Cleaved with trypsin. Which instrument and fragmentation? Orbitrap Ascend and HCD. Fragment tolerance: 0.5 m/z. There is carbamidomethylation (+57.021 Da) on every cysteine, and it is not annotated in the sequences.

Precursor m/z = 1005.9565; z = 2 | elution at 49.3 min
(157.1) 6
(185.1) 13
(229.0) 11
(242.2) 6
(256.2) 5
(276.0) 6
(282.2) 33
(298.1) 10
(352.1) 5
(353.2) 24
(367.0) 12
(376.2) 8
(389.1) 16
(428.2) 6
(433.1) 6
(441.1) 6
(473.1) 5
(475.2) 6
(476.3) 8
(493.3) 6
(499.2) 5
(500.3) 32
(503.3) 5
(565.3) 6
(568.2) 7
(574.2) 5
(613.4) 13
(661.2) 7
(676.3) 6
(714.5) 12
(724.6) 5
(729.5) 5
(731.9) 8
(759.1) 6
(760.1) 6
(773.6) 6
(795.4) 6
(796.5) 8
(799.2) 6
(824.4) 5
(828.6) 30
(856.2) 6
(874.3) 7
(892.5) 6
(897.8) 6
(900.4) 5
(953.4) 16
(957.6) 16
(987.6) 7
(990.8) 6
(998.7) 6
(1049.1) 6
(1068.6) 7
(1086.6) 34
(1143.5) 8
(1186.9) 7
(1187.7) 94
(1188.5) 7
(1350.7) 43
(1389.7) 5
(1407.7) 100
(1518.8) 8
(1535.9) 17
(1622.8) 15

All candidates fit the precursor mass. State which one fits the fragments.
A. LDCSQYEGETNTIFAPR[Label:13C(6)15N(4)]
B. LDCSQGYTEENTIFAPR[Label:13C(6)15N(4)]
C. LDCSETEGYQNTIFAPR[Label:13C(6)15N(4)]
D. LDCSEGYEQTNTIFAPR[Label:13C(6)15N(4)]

Answer: B
b and y ions with a match: 14 for A, 20 for B, 13 for C and 13 for D.

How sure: confident
Peak annotations:
mz,ion
185.1,y1
229.0,b2
282.2,y2
353.2,y3
389.1,b3
476.3,b4
500.3,y4
613.4,y5
661.2,b6
714.5,y6
796.5,a7
824.4,b7
828.6,y7
957.6,y8
1068.6,y9-H2O
1086.6,y9
1187.7,y10
1350.7,y11
1389.7,y12-H2O
1407.7,y12
1518.8,y13-NH3
1535.9,y13
1622.8,y14